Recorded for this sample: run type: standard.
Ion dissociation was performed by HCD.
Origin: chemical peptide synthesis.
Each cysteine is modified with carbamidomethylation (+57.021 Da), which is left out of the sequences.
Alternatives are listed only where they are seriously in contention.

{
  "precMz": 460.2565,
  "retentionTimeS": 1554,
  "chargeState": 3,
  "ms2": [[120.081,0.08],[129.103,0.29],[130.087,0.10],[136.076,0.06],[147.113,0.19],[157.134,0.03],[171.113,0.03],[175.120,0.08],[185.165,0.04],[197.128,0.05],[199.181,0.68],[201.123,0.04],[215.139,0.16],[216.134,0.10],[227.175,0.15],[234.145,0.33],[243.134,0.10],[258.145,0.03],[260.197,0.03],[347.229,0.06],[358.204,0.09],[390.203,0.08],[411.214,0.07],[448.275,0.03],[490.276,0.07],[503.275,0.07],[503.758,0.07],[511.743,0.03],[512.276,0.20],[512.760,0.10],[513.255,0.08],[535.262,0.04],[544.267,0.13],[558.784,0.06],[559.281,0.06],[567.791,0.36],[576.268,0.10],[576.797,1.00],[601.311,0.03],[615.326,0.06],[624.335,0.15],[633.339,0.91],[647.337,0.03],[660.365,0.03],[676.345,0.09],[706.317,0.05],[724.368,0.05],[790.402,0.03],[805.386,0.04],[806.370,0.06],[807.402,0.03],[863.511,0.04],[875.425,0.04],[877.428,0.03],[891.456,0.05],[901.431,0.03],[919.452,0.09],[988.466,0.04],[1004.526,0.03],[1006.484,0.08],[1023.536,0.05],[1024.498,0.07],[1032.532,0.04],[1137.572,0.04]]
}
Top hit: LLECMRKTLSK
Posterior probability: 99%
Molecular formula: C58H107N17O17S2; Backbone bonds with an ion: 8 of 10; Measured neutral mass: 1377.748 Da; Order not shown by the fragments: M5-K7
Annotated peaks: 129.103 y1-H2O, 130.087 y1-NH3, 147.113 y1, 197.128 internal TL-H2O, 199.181 a2, 201.123 internal LS, 215.139 internal TL, 216.134 y2-H2O, 227.175 b2, 234.145 y2, 243.134 internal LE, 347.229 y3, 448.275 y4, 503.275 y8-H2O²⁺, 503.758 y8-NH3²⁺, 512.276 y8²⁺, 567.791 y9-H2O²⁺, 576.797 y9²⁺, 624.335 y10-H2O²⁺, 633.339 y10²⁺, 863.511 y7, 1023.536 y8, 1032.532 b8